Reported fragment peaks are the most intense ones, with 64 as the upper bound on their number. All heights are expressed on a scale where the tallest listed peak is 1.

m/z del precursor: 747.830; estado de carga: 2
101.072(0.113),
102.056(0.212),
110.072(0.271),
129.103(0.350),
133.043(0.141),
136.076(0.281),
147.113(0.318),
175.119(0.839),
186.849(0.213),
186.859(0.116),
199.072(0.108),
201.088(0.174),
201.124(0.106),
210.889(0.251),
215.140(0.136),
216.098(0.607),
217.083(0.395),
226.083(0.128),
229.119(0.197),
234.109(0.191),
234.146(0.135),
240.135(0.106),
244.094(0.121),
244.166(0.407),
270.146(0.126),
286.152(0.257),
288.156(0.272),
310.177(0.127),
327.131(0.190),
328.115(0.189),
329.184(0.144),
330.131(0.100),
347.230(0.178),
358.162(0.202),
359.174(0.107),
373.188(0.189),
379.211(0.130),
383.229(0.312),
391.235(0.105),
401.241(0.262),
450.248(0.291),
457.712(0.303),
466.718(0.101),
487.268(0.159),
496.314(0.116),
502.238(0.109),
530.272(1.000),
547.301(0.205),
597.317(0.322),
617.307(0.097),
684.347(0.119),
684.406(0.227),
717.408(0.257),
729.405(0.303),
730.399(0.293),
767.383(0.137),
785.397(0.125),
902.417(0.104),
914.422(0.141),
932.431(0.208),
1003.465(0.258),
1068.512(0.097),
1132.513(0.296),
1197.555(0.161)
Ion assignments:
102.056: y1-H2O
110.072: Imm-H
216.098: y2-H2O
217.083: y2-NH3
234.109: y2
330.131: int(AEE)
379.211: b4
450.248: b5
457.712: b9-H2O++
466.718: b9++
502.238: b10++
597.317: b6
684.347: b7
767.383: b8-H2O
785.397: b8
914.422: b9-H2O
932.431: b9
1003.465: b10
1068.512: b11-CH4SO
1132.513: b11
1197.555: b12-CH4SO
Peptide call: AVAHAFSTM[Oxidation]AEENT
ID confidence: 0.99
Modified residues: oxidation on M9
Chemical formula: C62H95N17O24S
Calculated mass: 1493.6457 Da
Bond coverage: 9 of 13
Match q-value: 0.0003
Source protein: Failed axon connections homolog (LOC116292858, A0A6P8HM51)
Specificity: one end was not made by the enzyme
Order not shown by the fragments: A1-H4, N13-T14

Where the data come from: Sample organism: Actinia fragacea. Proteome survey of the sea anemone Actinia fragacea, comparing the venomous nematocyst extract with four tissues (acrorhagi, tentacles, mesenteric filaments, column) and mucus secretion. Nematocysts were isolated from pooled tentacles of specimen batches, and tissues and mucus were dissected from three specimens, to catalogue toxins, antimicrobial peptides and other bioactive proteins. The sample: extract: SDT buffer protein extract, trypsin digest. The peptides come from proteins digested with trypsin. Acquisition details: instrument Q Exactive HF, fragmentation HCD.